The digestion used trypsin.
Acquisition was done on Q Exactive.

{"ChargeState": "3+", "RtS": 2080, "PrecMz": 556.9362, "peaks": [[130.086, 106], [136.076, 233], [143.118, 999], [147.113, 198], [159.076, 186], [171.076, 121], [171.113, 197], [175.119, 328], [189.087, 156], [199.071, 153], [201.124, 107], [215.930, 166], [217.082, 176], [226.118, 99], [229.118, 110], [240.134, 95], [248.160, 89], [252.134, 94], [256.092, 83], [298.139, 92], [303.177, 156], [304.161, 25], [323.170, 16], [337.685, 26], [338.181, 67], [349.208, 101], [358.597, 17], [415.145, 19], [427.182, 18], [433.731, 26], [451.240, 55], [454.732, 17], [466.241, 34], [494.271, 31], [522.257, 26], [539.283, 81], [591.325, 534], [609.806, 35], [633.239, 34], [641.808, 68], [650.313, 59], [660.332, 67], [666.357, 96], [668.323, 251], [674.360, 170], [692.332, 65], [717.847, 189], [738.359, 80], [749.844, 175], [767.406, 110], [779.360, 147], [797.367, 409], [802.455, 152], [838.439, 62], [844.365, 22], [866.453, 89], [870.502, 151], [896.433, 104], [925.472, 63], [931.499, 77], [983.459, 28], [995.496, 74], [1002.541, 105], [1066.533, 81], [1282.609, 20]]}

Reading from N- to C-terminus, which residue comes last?
Arginine (R)

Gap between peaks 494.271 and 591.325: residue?
Spacing 97.054 -> proline (P), residue mass 97.053.

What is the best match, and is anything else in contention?
GIDTSEAEKM[+15.9949]PGVYR
Estimated confidence: near certain

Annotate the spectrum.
[(175.119, "y1"), (338.181, "y2"), (494.271, "y4"), (591.325, "y5"), (738.359, "y6"), (866.453, "y7"), (433.731, "y7^2+"), (995.496, "y8"), (1066.533, "y9"), (1282.609, "y11"), (641.808, "y11^2+"), (692.332, "y12^2+"), (749.844, "y13^2+"), (171.113, "b2"), (674.360, "y6-CH4SO"), (802.455, "y7-CH4SO"), (931.499, "y8-CH4SO"), (1002.541, "y9-CH4SO"), (609.806, "y11-CH4SO^2+"), (660.332, "y12-CH4SO^2+"), (717.847, "y13-CH4SO^2+"), (143.118, "a2"), (171.076, "internal TS-H2O"), (189.087, "internal TS"), (199.071, "internal DT-H2O"), (201.124, "internal ID-CO"), (217.082, "internal DT"), (229.118, "internal ID"), (136.076, "imm. Y")]

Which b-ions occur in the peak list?
b2.

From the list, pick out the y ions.
y1, y2, y4, y5, y6, y7, y8, y9, y11, y12 and y13.